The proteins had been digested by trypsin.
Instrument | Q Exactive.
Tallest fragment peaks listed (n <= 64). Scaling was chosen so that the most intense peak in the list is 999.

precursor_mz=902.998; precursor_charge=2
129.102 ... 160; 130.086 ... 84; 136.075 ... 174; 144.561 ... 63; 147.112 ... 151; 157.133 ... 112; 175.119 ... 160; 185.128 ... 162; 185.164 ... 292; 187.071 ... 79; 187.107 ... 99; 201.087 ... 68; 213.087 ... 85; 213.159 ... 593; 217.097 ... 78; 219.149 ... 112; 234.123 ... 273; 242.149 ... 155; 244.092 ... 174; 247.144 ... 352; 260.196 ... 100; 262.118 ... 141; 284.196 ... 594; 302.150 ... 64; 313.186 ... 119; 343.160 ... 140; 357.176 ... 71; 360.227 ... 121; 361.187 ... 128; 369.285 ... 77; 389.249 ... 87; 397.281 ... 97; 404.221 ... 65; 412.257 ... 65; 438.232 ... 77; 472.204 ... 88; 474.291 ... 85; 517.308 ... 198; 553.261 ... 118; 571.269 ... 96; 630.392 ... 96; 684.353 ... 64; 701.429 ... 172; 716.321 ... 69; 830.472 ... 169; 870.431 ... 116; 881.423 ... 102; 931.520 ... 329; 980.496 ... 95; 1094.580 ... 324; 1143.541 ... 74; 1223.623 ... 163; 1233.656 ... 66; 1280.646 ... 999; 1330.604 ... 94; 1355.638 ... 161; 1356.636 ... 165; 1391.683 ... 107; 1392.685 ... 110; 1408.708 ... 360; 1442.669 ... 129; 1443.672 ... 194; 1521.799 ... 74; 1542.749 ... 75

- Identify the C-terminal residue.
  R (arginine).

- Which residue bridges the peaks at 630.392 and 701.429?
  They sit 71.037 apart, and that matches alanine (A) (residue mass 71.037).

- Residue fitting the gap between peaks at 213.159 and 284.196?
  For a gap of 71.037, the match is alanine (A), with residue mass 71.037.

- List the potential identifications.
  VLALQGEYTEAIQTLR, 99%

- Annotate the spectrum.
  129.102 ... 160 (?); 130.086 ... 84 (?); 136.075 ... 174 (imm. Y); 144.561 ... 63 (?); 147.112 ... 151 (?); 157.133 ... 112 (internal LA-CO); 175.119 ... 160 (y1); 185.128 ... 162 (internal LA); 185.164 ... 292 (a2); 187.071 ... 79 (internal GE); 187.107 ... 99 (?); 201.087 ... 68 (internal EA); 213.087 ... 85 (?); 213.159 ... 593 (b2); 217.097 ... 78 (?); 219.149 ... 112 (?); 234.123 ... 273 (?); 242.149 ... 155 (internal LQ); 244.092 ... 174 (?); 247.144 ... 352 (?); 260.196 ... 100 (?); 262.118 ... 141 (?); 284.196 ... 594 (b3); 302.150 ... 64 (?); 313.186 ... 119 (internal ALQ); 343.160 ... 140 (?); 357.176 ... 71 (?); 360.227 ... 121 (?); 361.187 ... 128 (?); 369.285 ... 77 (a4); 389.249 ... 87 (y3); 397.281 ... 97 (b4); 404.221 ... 65 (?); 412.257 ... 65 (?); 438.232 ... 77 (?); 472.204 ... 88 (?); 474.291 ... 85 (?); 517.308 ... 198 (y4); 553.261 ... 118 (?); 571.269 ... 96 (?); 630.392 ... 96 (y5); 684.353 ... 64 (?); 701.429 ... 172 (y6); 716.321 ... 69 (?); 830.472 ... 169 (y7); 870.431 ... 116 (?); 881.423 ... 102 (?); 931.520 ... 329 (y8); 980.496 ... 95 (?); 1094.580 ... 324 (y9); 1143.541 ... 74 (?); 1223.623 ... 163 (y10); 1233.656 ... 66 (?); 1280.646 ... 999 (y11); 1330.604 ... 94 (?); 1355.638 ... 161 (?); 1356.636 ... 165 (?); 1391.683 ... 107 (y12-NH3); 1392.685 ... 110 (y12-NH3+i); 1408.708 ... 360 (y12); 1442.669 ... 129 (?); 1443.672 ... 194 (?); 1521.799 ... 74 (y13); 1542.749 ... 75 (?)

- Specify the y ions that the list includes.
  y1, y3, y4, y5, y6, y7, y8, y9, y10, y11, y12 and y13.

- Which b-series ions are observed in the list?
  b2, b3 and b4.

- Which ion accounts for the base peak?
  The peak at m/z 1280.646 is y11: the last 11 residues (GEYTEAIQTLR), charge 1+.

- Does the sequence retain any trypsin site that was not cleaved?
  Zero.